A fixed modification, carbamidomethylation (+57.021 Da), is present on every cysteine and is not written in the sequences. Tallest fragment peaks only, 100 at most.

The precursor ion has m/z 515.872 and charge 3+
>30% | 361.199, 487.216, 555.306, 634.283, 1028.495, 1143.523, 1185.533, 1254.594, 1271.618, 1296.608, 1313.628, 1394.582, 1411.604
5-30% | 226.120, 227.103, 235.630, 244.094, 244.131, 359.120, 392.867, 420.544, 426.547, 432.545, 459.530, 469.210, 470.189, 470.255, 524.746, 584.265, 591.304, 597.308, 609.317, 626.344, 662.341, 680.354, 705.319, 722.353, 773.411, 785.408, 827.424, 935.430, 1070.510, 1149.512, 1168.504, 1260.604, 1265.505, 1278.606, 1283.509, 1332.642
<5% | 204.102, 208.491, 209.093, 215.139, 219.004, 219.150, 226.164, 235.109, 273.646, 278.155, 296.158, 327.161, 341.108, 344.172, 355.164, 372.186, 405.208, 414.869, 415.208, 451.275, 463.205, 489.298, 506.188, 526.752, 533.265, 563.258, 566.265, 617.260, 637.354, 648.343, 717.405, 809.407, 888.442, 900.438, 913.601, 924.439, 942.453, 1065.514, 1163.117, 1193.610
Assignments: {"y2+": 361.199, "y8+": 1168.504, "y9+": 1283.509, "y2-NH3+": 344.172, "y8-H3PO4+": 1070.510, "y9-H3PO4+": 1185.533, "y9-H2O+": 1265.505}
Matches:
1. MMDKGVLS(+79.97)Y(+79.97)WR	0.80
2. other	0.20
Measured neutral mass: 1544.594 Da

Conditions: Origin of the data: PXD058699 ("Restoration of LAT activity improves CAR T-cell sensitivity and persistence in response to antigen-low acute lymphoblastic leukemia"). The specimen is from Homo sapiens. Enzymatic digestion was performed using trypsin. Spectra were acquired on Q Exactive HF-X. Multiply charged fragments may be listed at their singly charged m/z, since the data were charge-deconvoluted.